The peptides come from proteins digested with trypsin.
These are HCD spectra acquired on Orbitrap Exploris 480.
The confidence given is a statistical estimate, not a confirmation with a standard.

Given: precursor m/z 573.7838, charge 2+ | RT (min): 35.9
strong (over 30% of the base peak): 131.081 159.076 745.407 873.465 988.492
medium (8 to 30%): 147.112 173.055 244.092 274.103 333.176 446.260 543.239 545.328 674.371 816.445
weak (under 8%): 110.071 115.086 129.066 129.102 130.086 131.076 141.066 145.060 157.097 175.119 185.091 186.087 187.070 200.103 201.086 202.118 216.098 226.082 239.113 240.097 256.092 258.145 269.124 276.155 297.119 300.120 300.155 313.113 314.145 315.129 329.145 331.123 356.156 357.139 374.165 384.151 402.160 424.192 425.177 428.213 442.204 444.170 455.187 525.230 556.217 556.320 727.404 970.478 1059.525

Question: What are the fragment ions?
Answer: 147.112 = y1; 276.155 = y2; 333.176 = y3; 446.260 = y4; 545.328 = y5; 674.371 = y6; 745.407 = y7; 816.445 = y8; 873.465 = y9; 988.492 = y10; 1059.525 = y11; 159.076 = b2; 274.103 = b3; 331.123 = b4; 402.160 = b5; 129.102 = y1-H2O; 130.086 = y1-NH3; 258.145 = y2-H2O; 727.404 = y7-H2O; 970.478 = y10-H2O; 141.066 = b2-H2O; 256.092 = b3-H2O; 313.113 = b4-H2O; 384.151 = b5-H2O; 455.187 = b6-H2O; 131.081 = a2; 374.165 = a5; 129.066 = internal-GA; 145.060 = internal-DG-CO; 173.055 = internal-DG; 187.070 = internal-AD; 200.103 = internal-GAA; 201.086 = internal-AE; 244.092 = internal-ADG; 300.155 = internal-AEV; 315.129 = internal-ADGA; 329.145 = internal-GAAE

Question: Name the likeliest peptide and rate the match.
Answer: SADGAAEVIGEK
Reliability: secure, 99%